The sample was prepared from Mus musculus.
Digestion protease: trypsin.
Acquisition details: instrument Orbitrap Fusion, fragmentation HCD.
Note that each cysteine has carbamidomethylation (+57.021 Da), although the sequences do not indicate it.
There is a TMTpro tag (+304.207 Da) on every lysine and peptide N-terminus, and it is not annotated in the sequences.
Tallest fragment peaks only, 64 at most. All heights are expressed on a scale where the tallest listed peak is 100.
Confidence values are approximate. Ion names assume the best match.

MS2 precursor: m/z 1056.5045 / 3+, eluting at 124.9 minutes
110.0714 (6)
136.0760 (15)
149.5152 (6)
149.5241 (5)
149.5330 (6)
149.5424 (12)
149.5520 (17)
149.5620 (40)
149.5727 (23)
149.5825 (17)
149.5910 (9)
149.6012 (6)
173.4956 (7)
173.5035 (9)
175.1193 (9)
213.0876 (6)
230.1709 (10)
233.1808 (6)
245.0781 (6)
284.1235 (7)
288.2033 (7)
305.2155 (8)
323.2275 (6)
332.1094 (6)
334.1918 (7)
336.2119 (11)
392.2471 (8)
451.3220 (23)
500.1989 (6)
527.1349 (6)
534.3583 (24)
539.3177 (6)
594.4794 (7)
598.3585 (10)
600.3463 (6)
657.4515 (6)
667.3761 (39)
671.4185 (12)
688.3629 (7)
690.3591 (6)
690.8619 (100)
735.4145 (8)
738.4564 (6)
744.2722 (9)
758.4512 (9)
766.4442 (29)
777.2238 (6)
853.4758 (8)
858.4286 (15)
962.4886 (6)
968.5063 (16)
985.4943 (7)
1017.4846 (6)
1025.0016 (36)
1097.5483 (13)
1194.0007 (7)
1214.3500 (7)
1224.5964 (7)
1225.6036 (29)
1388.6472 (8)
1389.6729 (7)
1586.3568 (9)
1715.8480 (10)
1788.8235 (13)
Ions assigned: b3 at 667.3761 | b4 at 766.4442 | b8 at 1225.6036 | y2-CH4SO at 534.3583 | y1 at 451.3220 | b6 at 968.5063 | Y immonium at 136.0760 | b7 at 1097.5483 | y3-CH4SO at 671.4185 | y13-CH4SO at 1715.8480 | y2 at 598.3585 | y4-CH4SO at 758.4512 | y3 at 735.4145 | tag ion at 305.2155 | b1 at 392.2471 | b5 at 853.4758 | internal PDA at 284.1235 | b2 at 539.3177 | internal SDE at 332.1094 | internal PDATD at 500.1989 | H immonium at 110.0714
Match: SFQVSDEQYPDATDEDLTSHM(ox)K 99%
PTMs: oxidation on M21; Chemical formula: C123[13C]14H209N29[15N]4O50S; Calculated monoisotopic mass: 3166.4898 Da; Explained intensity: 36%; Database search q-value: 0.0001; Protein match: Osteopontin (Spp1, P10923); Precursor neutral mass: 3166.492 Da; Order not fixed by the main ion series: Y9-S19